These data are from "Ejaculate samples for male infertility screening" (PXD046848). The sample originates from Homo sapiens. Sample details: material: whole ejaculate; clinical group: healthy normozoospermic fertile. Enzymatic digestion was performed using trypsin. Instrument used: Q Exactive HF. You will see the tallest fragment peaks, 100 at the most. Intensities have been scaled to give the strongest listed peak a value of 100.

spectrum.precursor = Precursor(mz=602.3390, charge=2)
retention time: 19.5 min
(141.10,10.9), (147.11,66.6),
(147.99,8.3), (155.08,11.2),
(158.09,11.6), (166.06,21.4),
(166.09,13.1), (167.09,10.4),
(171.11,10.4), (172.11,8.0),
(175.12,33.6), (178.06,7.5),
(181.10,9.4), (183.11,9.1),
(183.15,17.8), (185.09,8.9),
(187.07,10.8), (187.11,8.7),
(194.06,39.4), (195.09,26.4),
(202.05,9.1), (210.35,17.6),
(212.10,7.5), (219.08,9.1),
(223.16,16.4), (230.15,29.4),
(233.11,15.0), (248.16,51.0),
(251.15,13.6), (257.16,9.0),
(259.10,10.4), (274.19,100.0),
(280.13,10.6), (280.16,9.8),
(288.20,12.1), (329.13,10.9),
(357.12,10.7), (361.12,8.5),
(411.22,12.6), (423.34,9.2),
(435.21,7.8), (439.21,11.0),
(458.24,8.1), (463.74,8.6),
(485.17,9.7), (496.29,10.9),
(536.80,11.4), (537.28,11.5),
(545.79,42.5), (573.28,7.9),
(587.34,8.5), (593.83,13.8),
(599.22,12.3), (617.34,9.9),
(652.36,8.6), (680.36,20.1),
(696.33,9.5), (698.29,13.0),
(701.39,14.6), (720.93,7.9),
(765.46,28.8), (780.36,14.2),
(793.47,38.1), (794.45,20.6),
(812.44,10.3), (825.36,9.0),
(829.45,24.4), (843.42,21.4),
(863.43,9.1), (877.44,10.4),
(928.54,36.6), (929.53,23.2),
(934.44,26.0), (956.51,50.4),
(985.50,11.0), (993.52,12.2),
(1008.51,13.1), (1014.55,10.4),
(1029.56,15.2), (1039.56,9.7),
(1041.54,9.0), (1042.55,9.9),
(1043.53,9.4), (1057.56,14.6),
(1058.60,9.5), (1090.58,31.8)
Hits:
  LPERPSLYTK | 99%
Matched intensity: 29%
Taxon: Homo sapiens
Cleavage: one end was not made by the enzyme
Order not shown by the fragments: E3-R4, P5-S6
Peaks accounted for: 147.11 y1 +K, 248.16 y2 +T, 411.22 y3 +Y, 993.52 y8, 1090.58 y9 +P, 545.79 y9++, 496.29 b4, 680.36 b6 +PS, 956.51 b8 +LY, 1057.56 b9 +T, 230.15 y2-H2O, 536.80 y9-H2O++, 537.28 y9-NH3++, 1039.56 b9-H2O, 183.15 a2, 1029.56 a9, 593.83 parent-NH3++